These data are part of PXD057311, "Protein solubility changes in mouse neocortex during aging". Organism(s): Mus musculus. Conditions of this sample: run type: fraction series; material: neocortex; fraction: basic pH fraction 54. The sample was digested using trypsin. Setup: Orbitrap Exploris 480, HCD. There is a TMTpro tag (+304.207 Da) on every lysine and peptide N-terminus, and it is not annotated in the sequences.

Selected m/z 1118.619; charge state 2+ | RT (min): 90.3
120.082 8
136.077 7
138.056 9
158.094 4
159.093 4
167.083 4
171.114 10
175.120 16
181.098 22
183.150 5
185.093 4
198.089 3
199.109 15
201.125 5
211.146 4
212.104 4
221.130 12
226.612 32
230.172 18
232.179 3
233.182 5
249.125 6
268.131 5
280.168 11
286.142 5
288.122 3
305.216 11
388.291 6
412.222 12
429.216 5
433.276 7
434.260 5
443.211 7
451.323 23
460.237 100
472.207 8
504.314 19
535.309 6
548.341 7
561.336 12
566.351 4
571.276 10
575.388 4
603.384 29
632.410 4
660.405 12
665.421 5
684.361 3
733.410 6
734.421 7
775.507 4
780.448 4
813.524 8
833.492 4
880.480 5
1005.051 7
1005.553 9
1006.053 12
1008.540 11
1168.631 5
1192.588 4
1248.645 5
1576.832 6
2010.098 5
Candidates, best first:
1. ANAVPPEAEMELASAK (uncertain, 60%)
Peak identities:
305.216	tag ion
451.323	y1
561.336	b3
632.410	a4
660.405	b4
775.507	y5-H2O
1576.832	y12